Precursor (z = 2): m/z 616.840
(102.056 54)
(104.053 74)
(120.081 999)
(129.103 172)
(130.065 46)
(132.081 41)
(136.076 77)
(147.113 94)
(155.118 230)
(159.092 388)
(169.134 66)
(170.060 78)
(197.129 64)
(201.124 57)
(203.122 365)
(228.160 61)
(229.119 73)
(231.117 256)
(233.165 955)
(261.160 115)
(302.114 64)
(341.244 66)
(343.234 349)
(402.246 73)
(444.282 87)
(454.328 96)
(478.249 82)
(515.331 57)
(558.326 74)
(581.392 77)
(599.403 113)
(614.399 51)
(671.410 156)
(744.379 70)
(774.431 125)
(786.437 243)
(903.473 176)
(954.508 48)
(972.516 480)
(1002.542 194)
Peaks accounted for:
* 147.113 = y1 +K
* 343.234 = y3 +PV
* 444.282 = y4 +T
* 558.326 = y5 +N
* 671.410 = y6 +L
* 786.437 = y7 +D
* 972.516 = y8 +W
* 261.160 = b2 +FI
* 129.103 = y1-H2O
* 954.508 = y8-H2O
* 478.249 = y8-NH3 2+
* 233.165 = a2
* 169.134 = internal-PV-CO
* 197.129 = internal-PV
* 201.124 = internal-DL-CO
* 229.119 = internal-DL
* 302.114 = internal-WD
* 120.081 = imm. F
* 159.092 = imm. W
Best hit: FIWDLNTPVK
ID confidence: 99%
Lower-ranked matches: none
Mods: none
Chemical formula: C60H89N13O15
Intensity explained: 66%
Bonds covered: 7 of 9
Observed mass: 1231.665 Da
Cleavage: one end was not made by the enzyme

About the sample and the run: Sample origin: Macrostomum lignano. Sample conditions: strain: DV1; material: tail tissue; extract: deglycosylated. The proteins had been digested by Lys-N. The measurements used Q Exactive as the mass spectrometer and HCD for fragmentation.